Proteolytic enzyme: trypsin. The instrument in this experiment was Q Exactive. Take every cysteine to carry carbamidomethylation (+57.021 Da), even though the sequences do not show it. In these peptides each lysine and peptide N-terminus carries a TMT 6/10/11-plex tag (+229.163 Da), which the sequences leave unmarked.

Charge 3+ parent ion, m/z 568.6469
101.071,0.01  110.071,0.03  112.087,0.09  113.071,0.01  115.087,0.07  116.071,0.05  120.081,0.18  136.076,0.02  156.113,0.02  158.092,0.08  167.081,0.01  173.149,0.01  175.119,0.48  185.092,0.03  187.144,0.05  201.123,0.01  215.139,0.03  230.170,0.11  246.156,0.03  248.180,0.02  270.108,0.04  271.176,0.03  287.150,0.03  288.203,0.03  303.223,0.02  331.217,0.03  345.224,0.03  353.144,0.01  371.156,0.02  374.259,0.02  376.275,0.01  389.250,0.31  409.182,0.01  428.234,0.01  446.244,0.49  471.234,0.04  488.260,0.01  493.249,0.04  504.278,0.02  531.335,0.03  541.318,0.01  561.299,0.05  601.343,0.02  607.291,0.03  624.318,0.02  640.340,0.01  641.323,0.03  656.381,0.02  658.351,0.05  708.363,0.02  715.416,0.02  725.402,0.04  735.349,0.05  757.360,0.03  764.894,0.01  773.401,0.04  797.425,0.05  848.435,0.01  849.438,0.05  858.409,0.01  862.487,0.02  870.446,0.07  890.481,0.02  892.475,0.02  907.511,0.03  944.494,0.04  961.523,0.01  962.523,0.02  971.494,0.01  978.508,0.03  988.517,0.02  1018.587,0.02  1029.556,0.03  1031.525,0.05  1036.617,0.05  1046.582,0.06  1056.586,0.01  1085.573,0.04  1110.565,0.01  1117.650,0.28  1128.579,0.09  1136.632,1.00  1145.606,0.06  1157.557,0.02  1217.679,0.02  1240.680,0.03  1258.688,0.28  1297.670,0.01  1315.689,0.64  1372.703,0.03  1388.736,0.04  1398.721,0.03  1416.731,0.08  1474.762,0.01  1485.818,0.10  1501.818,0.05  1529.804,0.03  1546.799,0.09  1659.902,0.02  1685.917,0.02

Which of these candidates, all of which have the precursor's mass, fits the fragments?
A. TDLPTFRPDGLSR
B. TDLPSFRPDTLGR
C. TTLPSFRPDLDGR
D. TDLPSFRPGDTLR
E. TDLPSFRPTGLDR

TDLPSFRPGDTLR, labeled D.

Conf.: high
Ions assigned:
  175.119 y1
  288.203 y2
  389.250 y3
  504.278 y4
  561.299 y5
  658.351 y6
  961.523 y8
  1145.606 y10
  1258.688 y11
  331.217 b1
  446.244 b2
  656.381 b4
  890.481 b6
  1046.582 b7
  1315.689 b10
  1416.731 b11
  1529.804 b12
  158.092 y1-17
  271.176 y2-17
  640.340 y6-18
  641.323 y6-17
  797.425 y7-17
  944.494 y8-17
  1031.525 y9-17
  1128.579 y10-17
  1240.680 y11-18
  428.234 b2-18
  541.318 b3-18
  725.402 b5-18
  1029.556 b7-17
  1297.670 b10-18
  1398.721 b11-18
  303.223 a1
  531.335 a3
  862.487 a6
  1018.587 a7
  1388.736 a11
  1501.818 a12
  167.081 int(PS-18)
  185.092 int(PS)
  187.144 int(TL-28)
  215.139 int(TL)
  270.108 int(PGD)
  371.156 int(PGDT)
  488.260 int(PSFR)
  112.087 Imm-R-17
  120.081 Imm-F
  230.170 intact tag